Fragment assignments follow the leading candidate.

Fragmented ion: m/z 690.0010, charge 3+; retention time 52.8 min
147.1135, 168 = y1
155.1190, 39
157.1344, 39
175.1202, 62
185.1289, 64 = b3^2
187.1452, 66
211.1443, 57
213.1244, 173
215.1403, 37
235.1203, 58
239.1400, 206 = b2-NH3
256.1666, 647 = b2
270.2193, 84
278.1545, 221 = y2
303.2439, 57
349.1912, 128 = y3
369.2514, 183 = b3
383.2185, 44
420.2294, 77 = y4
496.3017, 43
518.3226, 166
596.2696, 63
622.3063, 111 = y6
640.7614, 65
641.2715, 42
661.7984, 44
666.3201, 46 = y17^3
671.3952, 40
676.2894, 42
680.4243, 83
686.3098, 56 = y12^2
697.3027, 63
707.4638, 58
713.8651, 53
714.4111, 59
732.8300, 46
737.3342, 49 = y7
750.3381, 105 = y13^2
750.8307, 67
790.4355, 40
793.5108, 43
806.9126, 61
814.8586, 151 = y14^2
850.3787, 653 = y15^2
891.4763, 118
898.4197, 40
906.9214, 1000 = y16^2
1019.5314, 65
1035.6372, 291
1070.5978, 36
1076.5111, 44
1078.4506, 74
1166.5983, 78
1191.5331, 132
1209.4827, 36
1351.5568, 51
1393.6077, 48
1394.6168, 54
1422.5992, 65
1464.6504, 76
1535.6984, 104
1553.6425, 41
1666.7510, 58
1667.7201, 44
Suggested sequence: AK[Propionyl]LAEQAERYDDMAAAMK
Reliability: highly likely
Modifications: propionylation on K2; Theoretical neutral mass: 2066.9765 Da; Matched intensity: 54%; Backbone bonds with an ion: 12 of 17; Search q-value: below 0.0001; Protein's organism: Homo sapiens; Stretches of unproven order: A7-D11, M13-A14

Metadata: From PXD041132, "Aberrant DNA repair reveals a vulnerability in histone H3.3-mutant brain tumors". This one is from Homo sapiens. The sample: strain: U2OS; material: cells (histone gel bands from total extract). The sample was digested using trypsin. Acquisition details: instrument Q Exactive HF, fragmentation HCD.